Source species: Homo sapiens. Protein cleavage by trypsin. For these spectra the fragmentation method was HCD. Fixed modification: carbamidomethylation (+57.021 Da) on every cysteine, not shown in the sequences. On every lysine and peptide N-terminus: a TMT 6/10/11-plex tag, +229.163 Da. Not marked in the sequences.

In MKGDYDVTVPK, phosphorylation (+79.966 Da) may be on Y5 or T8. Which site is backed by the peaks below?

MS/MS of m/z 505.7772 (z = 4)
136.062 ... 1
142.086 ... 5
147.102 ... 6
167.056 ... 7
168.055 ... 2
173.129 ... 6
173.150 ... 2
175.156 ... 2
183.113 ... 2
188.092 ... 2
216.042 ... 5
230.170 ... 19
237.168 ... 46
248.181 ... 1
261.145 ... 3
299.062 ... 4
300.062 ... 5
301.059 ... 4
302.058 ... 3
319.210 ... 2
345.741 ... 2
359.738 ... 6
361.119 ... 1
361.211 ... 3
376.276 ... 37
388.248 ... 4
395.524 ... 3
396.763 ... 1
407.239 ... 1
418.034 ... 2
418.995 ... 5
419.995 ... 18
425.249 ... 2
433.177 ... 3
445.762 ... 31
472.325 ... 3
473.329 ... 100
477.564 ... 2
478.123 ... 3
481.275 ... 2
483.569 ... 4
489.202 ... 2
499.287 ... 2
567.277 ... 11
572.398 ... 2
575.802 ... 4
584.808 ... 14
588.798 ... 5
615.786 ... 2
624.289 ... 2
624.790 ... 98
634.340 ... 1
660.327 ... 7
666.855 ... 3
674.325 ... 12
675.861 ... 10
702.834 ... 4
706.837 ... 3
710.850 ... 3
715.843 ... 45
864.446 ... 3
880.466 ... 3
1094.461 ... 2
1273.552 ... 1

Agreement with b5++ at 567.277, b6++ at 624.790 and b7++ at 674.325 is found for Y5 but not for T8. The site is Y5: MKGDY[Phospho]DVTVPK.

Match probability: 98%
Peak annotations: 376.276 = y1; 473.329 = y2; 237.168 = y2++; 572.398 = y3; 361.211 = b1; 359.738 = b2++; 388.248 = b3++; 445.762 = b4++; 567.277 = b5++; 624.790 = b6++; 674.325 = b7++; 615.786 = b6-H2O++; 715.843 = b8-H2O++; 216.042 = imm Y(ph); 230.170 = cleaved tag